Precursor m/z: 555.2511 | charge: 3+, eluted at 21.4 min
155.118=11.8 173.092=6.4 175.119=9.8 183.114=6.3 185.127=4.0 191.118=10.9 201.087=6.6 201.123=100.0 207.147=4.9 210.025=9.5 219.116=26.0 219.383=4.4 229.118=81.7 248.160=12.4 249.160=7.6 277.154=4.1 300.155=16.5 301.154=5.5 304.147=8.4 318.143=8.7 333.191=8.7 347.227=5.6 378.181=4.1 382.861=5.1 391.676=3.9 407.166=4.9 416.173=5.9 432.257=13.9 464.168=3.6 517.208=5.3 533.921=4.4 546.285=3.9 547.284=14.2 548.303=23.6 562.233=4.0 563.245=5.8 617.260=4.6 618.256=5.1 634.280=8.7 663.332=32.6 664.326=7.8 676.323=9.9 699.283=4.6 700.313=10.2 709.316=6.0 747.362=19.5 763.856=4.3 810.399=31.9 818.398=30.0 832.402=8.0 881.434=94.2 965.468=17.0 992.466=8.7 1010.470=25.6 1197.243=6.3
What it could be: {"M(ox)VEEGHFAAEDVASR": 0.99}
Modified residues: oxidation on M1
Elemental formula: C69H106N20O26S
Theoretical neutral mass: 1662.7308 Da
Precursor mass error: +0.4 ppm
Observed mass: 1662.731 Da
Peak labels: y1 175.119, b2-CH4SO 183.114, a2 219.116, y3 333.191, y4 432.257, prec-CH4SO+++ 533.921, y5 547.284, y6 676.323, b6 699.283, y13-H2O++ 700.313, y13++ 709.316, y7 747.362, y8 818.398, y9 965.468
Apparently also in the isolation window: VEAFDSNVTK [z=2] - b2 229.118, y2 248.160, b3 300.155, y3 347.227, y5 548.303, y6 663.332, y7 810.399, y8 881.434

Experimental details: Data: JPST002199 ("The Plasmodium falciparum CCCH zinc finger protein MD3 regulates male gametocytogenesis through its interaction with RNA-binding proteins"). Sample conditions: organism: Plasmodium falciparum. The proteins were cleaved with trypsin. Precursor fragmentation: HCD.